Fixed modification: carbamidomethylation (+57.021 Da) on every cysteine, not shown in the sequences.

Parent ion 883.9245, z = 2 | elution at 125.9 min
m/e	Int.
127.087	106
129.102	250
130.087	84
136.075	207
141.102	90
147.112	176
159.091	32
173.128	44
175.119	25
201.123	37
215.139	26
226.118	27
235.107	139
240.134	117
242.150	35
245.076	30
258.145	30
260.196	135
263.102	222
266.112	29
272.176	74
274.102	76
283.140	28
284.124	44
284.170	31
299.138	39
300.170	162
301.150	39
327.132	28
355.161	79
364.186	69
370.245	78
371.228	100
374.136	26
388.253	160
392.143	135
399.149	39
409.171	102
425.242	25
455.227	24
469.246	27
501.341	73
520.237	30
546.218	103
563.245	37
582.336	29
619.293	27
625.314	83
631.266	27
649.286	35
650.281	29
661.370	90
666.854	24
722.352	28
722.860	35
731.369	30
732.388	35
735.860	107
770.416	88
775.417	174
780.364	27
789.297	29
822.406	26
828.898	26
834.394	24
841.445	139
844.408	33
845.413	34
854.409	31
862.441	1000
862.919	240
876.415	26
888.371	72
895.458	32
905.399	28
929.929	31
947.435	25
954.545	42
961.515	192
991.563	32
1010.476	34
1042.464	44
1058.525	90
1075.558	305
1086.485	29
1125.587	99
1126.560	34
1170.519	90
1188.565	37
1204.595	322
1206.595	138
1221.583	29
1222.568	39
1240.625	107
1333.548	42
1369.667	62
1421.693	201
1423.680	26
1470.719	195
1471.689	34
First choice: FDEK[Carbamyl]ENVSNCIQLK
Chance of being right: 55%
Also possible: [Carbamyl]-FDEKENVSNCIQLK, probability 45%
The site of the modification is ambiguous.
Protein: Malignant T-cell-amplified sequence 1 (MCTS1, Q9ULC4)
Position in protein: 5-18
Neutral mass: 1765.834 Da
Assigned peaks for the leading candidate: 129.102 -> y(1)-18, 130.087 -> y(1)-17, 147.112 -> y(1), 235.107 -> a(2), 242.150 -> internal IQ, 245.076 -> internal DE, 260.196 -> y(2), 263.102 -> b(2), 283.140 -> internal EK[Carbamyl]-18, 301.150 -> internal EK[Carbamyl], 370.245 -> y(3)-18, 371.228 -> y(3)-17, 374.136 -> b(3)-18, 388.253 -> y(3), 392.143 -> b(3), 501.341 -> y(4), 546.218 -> b(4)-17, 563.245 -> b(4), 661.370 -> y(5), 775.417 -> y(6), 789.297 -> b(6)-17, 845.413 -> y(7)-17, 862.441 -> y(7), 888.371 -> b(7)-17, 905.399 -> b(7), 961.515 -> y(8), 1058.525 -> y(9)-17, 1075.558 -> y(9), 1204.595 -> y(10)

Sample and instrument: The sample analysed here came from Homo sapiens. Recorded for this sample: strain: LoVo. Proteins were cut into peptides with trypsin. Fragment ions were generated by HCD.